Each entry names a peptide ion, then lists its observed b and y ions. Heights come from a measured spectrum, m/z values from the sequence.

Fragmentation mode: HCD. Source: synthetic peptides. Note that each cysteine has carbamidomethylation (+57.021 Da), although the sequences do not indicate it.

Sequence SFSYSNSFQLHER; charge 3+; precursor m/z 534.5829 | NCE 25
```
(684.321,100) = y11++
(559.273,24) = y9++
(640.805,18) = y10++
(235.108,17) = b2
(1117.538,4) = y9
(682.363,4) = y5
(441.220,4) = y3
(554.305,4) = y4
(515.757,3) = y8++
(322.140,3) = b3
(829.432,3) = y6
(916.464,2) = y7
(757.855,2) = y12++
(304.162,2) = y2
(458.735,2) = y7++
(1030.506,2) = y8
(175.119,1) = y1
(415.219,1) = y6++
```

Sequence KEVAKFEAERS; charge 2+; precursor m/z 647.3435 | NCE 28
```
(583.296,100) = y10++
(738.342,80) = y6
(937.474,58) = y8
(556.345,57) = b5
(1036.542,49) = y9
(357.213,43) = b3
(866.437,40) = y7
(518.775,39) = y9++
(428.250,34) = b4
(262.151,25) = y2
(462.231,23) = y4
(594.822,21) = b10++
(591.273,21) = y5
```

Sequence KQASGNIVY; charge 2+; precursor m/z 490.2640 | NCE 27
```
(699.378,100) = b7
(182.081,48) = y1
(586.294,41) = b6
(798.447,31) = b8
(281.150,17) = y2
(350.193,5) = b7++
(293.651,2) = b6++
(472.251,2) = b5
(328.198,1) = b3
(399.727,1) = b8++
(415.230,1) = b4
(652.330,1) = y6
(257.161,1) = b2
```

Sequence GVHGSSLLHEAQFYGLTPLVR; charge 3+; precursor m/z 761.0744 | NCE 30
```
(608.807,100) = b12++
(755.477,95) = y7
(918.541,86) = y8
(1065.609,71) = y9
(509.259,64) = b10++
(544.778,57) = b11++
(682.341,50) = b13++
(294.156,48) = b3
(994.534,40) = y18++
(484.324,39) = y4
(444.738,35) = b9++
(751.410,34) = b8
(1264.705,33) = y11
(1193.668,33) = y10
(585.372,31) = y5
(1393.747,22) = y12
(765.907,22) = y13++
(175.119,19) = y1
(792.384,16) = b15++
(698.456,15) = y6
(763.873,12) = b14++
(638.326,12) = b7
(888.469,9) = b9
(966.023,8) = y17++
(438.210,8) = b5
(351.178,8) = b4
(822.449,8) = y14++
(1088.548,8) = b11
(848.926,7) = b16++
(1017.511,7) = b10
(1063.063,6) = y19++
(1530.806,6) = y13
(1216.607,6) = b12
(157.097,4) = b2
(274.187,4) = y2
(242.666,3) = y4++
```

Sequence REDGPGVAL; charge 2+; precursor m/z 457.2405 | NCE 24
```
(711.342,100) = b7
(203.139,52) = y2
(782.379,42) = b8
(612.274,35) = b6
(132.102,24) = y1
(356.175,22) = b7++
(391.693,9) = b8++
(306.640,5) = b6++
(401.178,3) = b3
(458.199,2) = b4
(278.130,1) = b5++
(456.282,1) = y5
(302.207,1) = y3
(555.252,1) = b5
(286.151,1) = b2
(513.303,1) = y6
```

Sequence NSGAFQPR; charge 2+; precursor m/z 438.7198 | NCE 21
```
(547.299,100) = y4
(675.357,76) = y6
(618.336,64) = y5
(202.082,28) = b2
(272.172,22) = y2
(400.230,16) = y3
(381.698,13) = y7++
(259.104,12) = b3
(330.141,12) = b4
(762.389,9) = y7
(274.153,8) = y4++
(175.119,7) = y1
(309.672,4) = y5++
```

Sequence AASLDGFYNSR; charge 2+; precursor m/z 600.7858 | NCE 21
```
(858.374,100) = y7
(743.347,66) = y6
(529.749,54) = y9++
(539.257,36) = y4
(458.225,27) = b5
(230.114,27) = b3
(1058.490,27) = y9
(971.458,19) = y8
(143.081,18) = b2
(686.326,15) = y5
(376.194,13) = y3
(343.198,12) = b4
(486.233,10) = y8++
(565.267,10) = y10++
(262.151,7) = y2
(662.314,6) = b7
(515.246,3) = b6
(429.691,3) = y7++
(825.378,2) = b8
(175.119,2) = y1
(939.421,2) = b9
(1129.527,1) = y10
(1026.453,1) = b10
```

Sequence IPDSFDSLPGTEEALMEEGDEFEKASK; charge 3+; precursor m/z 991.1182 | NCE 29
```
(1048.970,100) = y19++
(875.415,92) = b8
(1268.564,50) = y11
(1399.605,48) = y12
(762.330,48) = b7
(1010.479,47) = y9
(1139.521,42) = y10
(700.306,28) = y12++
(1459.659,24) = b14
(305.182,24) = y3
(433.277,24) = y4
(234.145,22) = y2
(1512.689,20) = y13
(675.298,20) = b6
(756.848,17) = y13++
(838.430,17) = y7
(709.388,16) = y6
(211.144,14) = b2
(413.203,12) = b4
(1105.512,12) = y20++
(1206.542,11) = y22++
(1149.028,11) = y21++
(147.113,10) = y1
(1259.579,10) = b12
(562.320,10) = y5
(1130.536,9) = b11
(326.171,9) = b3
(634.786,8) = y11++
(1029.489,8) = b10
(1388.622,7) = b13
(972.467,7) = b9
(560.271,7) = b5
(1323.592,7) = y24++
(1583.726,7) = y14
(792.367,7) = y14++
(1572.743,6) = b15
(570.264,5) = y10++
(505.743,5) = y9++
(1280.076,5) = y23++
(1381.105,5) = y25++
(921.409,4) = y16++
(971.933,3) = y17++
```